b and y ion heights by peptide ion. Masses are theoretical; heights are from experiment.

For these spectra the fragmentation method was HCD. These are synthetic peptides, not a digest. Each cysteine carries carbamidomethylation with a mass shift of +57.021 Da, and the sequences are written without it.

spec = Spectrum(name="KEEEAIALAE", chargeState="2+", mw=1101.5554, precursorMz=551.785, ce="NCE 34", ions=[
    (148.060,85,"y1"),
    (219.098,87,"y2"),
    (258.145,4,"b2"),
    (332.182,5,"y3"),
    (350.679,5,"b6(2+)"),
    (386.198,10,"b7(2+)"),
    (387.187,3,"b3"),
    (403.219,2,"y4"),
    (516.230,5,"b4"),
    (516.303,1,"y5"),
    (587.267,26,"b5"),
    (700.351,40,"b6"),
    (771.388,100,"b7"),
    (884.472,37,"b8"),
    (955.509,7,"b9")
])

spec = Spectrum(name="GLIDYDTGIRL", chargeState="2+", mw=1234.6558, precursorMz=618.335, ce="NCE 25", ions=[
    (132.102,2,"y1"),
    (171.113,16,"b2"),
    (284.197,14,"b3"),
    (288.203,9,"y2"),
    (399.224,11,"b4"),
    (401.287,2,"y3"),
    (419.227,2,"y7(2+)"),
    (458.309,10,"y4"),
    (533.282,19,"y9(2+)"),
    (552.788,2,"b10(2+)"),
    (559.356,17,"y5"),
    (562.287,5,"b5"),
    (589.824,1,"y10(2+)"),
    (674.383,32,"y6"),
    (677.314,2,"b6"),
    (778.362,3,"b7"),
    (835.383,1,"b8"),
    (837.446,43,"y7"),
    (948.467,2,"b9"),
    (952.473,100,"y8"),
    (1065.557,27,"y9"),
    (1104.568,1,"b10")
])

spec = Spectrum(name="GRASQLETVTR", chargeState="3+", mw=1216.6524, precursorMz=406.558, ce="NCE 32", ions=[
    (175.119,22,"y1"),
    (188.121,1,"y3(2+)"),
    (214.130,4,"b2"),
    (238.645,1,"y4(2+)"),
    (250.632,4,"b5(2+)"),
    (276.167,29,"y2"),
    (285.167,10,"b3"),
    (307.174,1,"b6(2+)"),
    (372.199,18,"b4"),
    (375.235,27,"y3"),
    (476.283,100,"y4"),
    (500.258,100,"b5"),
    (605.325,52,"y5"),
    (613.342,27,"b6"),
    (718.409,9,"y6"),
    (742.384,9,"b7"),
    (843.432,1,"b8"),
    (846.468,2,"y7")
])

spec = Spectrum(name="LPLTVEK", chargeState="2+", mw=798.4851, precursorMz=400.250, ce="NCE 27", ions=[
    (147.113,5,"y1"),
    (211.144,10,"b2"),
    (276.155,4,"y2"),
    (295.181,1,"y5(2+)"),
    (324.228,1,"b3"),
    (343.708,100,"y6(2+)"),
    (375.224,4,"y3"),
    (425.276,1,"b4"),
    (476.271,18,"y4"),
    (524.344,1,"b5"),
    (589.356,25,"y5"),
    (653.387,1,"b6"),
    (686.408,42,"y6")
])

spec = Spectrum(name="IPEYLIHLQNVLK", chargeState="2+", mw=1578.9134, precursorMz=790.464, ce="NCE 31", ions=[
    (147.113,16,"y1"),
    (211.144,14,"b2"),
    (260.197,21,"y2"),
    (340.187,16,"b3"),
    (359.265,4,"y3"),
    (426.259,6,"y7(2+)"),
    (433.742,1,"b7(2+)"),
    (473.308,9,"y4"),
    (482.801,3,"y8(2+)"),
    (503.250,42,"b4"),
    (539.343,2,"y9(2+)"),
    (554.313,5,"b9(2+)"),
    (601.367,16,"y5"),
    (611.335,25,"b10(2+)"),
    (616.334,25,"b5"),
    (620.874,19,"y10(2+)"),
    (660.869,12,"b11(2+)"),
    (685.396,9,"y11(2+)"),
    (714.451,25,"y6"),
    (729.418,7,"b6"),
    (733.922,100,"y12(2+)"),
    (851.510,68,"y7"),
    (866.477,15,"b7"),
    (964.594,41,"y8"),
    (979.561,6,"b8"),
    (1077.678,24,"y9"),
    (1107.620,4,"b9"),
    (1221.663,8,"b10"),
    (1240.741,19,"y10"),
    (1320.731,14,"b11"),
    (1369.784,19,"y11"),
    (1433.815,4,"b12"),
    (1466.837,8,"y12")
])

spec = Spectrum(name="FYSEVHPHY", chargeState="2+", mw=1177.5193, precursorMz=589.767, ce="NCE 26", ions=[
    (182.081,9,"y1"),
    (311.139,24,"b2"),
    (398.171,9,"b3"),
    (416.193,38,"y3"),
    (434.701,9,"y7(2+)"),
    (516.233,17,"y8(2+)"),
    (652.320,11,"y5"),
    (868.395,100,"y7"),
    (1031.458,30,"y8")
])

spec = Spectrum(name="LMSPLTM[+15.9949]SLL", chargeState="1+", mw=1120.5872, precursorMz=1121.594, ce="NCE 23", ions=[
    (429.217,1,"b4"),
    (479.253,5,"y4"),
    (542.301,3,"b5"),
    (580.301,19,"y5"),
    (643.348,11,"b6"),
    (790.438,100,"y7"),
    (877.470,62,"y8"),
    (990.500,74,"b9"),
    (1008.510,2,"y9")
])

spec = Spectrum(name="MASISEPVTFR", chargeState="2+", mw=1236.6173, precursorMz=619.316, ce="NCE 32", ions=[
    (175.119,5,"y1"),
    (203.085,25,"b2"),
    (290.117,26,"b3"),
    (310.182,4,"y5(2+)"),
    (322.187,3,"y2"),
    (403.201,1,"b4"),
    (418.219,1,"y7(2+)"),
    (423.235,5,"y3"),
    (474.761,1,"y8(2+)"),
    (490.233,1,"b5"),
    (518.277,1,"y9(2+)"),
    (522.303,2,"y4"),
    (619.356,83,"y5"),
    (748.399,19,"y6"),
    (835.431,100,"y7"),
    (948.515,16,"y8"),
    (1035.547,42,"y9"),
    (1106.584,11,"y10")
])